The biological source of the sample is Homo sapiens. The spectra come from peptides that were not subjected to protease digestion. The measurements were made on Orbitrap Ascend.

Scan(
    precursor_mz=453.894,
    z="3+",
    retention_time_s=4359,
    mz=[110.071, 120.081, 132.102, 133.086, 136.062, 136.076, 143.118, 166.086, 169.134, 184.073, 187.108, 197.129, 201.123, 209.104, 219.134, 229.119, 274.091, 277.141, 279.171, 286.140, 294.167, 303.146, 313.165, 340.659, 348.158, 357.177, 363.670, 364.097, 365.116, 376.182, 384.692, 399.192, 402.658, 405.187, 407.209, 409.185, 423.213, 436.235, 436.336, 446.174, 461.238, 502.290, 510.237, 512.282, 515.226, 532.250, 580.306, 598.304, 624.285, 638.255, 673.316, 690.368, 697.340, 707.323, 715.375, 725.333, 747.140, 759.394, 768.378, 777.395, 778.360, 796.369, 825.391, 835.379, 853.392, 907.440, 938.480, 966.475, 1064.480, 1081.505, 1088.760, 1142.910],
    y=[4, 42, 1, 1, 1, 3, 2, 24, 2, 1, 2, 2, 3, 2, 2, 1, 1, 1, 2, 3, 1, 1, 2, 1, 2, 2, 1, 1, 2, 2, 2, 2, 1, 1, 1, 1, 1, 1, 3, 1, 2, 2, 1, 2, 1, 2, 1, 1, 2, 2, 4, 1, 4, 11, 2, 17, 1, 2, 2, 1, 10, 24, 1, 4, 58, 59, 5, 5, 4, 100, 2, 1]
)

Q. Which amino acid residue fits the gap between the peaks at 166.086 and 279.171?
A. Peak-to-peak difference 113.085; matches leucine or isoleucine (L/I), residue mass 113.084.

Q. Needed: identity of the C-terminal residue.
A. Phenylalanine (F).

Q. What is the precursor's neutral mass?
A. 1358.660 Da, obtained as 3 × (m/z − 1.00728).

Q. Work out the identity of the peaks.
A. 166.086 is y1; 279.171 is y2; 294.167 is b2; 423.213 is b3; 510.237 is b4; 624.285 is b5; 725.333 is b6; 796.369 is b7; 853.392 is b8; 966.475 is b9; 1081.505 is b10; 376.182 is y3-18; 277.141 is b2-17; 707.323 is b6-18; 778.360 is b7-18; 835.379 is b8-18; 1064.480 is b10-17; 532.250 is b10-18^2; 697.340 is a6; 768.378 is a7; 825.391 is a8; 938.480 is a9; 201.123 is int. ID-28; 229.119 is int. ID; 286.140 is int. GID; 357.177 is int. AGID; 110.071 is immonium H; 120.081 is immonium F

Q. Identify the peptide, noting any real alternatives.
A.
1) HRESNTAGIDIF (confidence 99%)

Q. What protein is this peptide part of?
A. Chloride intracellular channel protein 5 (CLIC5, Q9NZA1), residues 267 to 278.

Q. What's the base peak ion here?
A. m/z 1081.505 is due to b10, that is, the first 10 residues (HRESNTAGID), charge 1+.

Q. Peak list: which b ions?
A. b2, b3, b4, b5, b6, b7, b8, b9 and b10.